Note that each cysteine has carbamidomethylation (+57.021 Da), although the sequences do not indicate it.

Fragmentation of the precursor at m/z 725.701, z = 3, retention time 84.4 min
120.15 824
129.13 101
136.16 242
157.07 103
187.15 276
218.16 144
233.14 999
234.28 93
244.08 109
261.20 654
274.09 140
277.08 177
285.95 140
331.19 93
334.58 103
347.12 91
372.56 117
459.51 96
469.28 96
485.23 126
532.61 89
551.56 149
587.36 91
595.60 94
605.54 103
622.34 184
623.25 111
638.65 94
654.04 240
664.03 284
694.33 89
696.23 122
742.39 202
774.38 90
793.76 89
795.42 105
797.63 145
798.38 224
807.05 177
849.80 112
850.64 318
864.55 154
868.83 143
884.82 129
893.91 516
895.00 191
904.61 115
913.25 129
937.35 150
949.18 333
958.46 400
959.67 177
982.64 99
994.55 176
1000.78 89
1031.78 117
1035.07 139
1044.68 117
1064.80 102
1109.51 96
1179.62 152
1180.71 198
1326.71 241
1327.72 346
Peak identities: 120.15: imm(F), 129.13: y1-H2O, 136.16: imm(Y), 218.16: y2, 233.14: a2, 261.20: b2, 331.19: y3, 622.34: y5, 664.03: y11 2+, 742.39: y13 2+, 797.63: y14-H2O 2+, 849.80: y15 2+ or b15-H2O 2+, 864.55: y7, 893.91: y16 2+, 949.18: y17-H2O 2+, 958.46: y17 2+, 1031.78: y18 2+, 1179.62: y10, 1326.71: y11
Peptide: LFESSEGVFDAEEIYKLAK (confidence 0.99)
Modifications: none; Chemical formula: C100H151N21O33; Bond coverage: 10 of 18; Neutral mass: 2174.081 Da; Order taken from the database: S4-E6, G7-V8, D10-E12, E13-I14, Y15-K16, A18-K19

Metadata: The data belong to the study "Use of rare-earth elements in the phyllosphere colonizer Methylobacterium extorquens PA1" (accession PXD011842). The sample analysed here came from Methylorubrum extorquens PA1. Experimental condition: strain: PA1; material: bacterial cells. Proteolysis was carried out with trypsin. Acquisition: HCD on Orbitrap Fusion. Expect fragment mass errors of up to 0.5 m/z.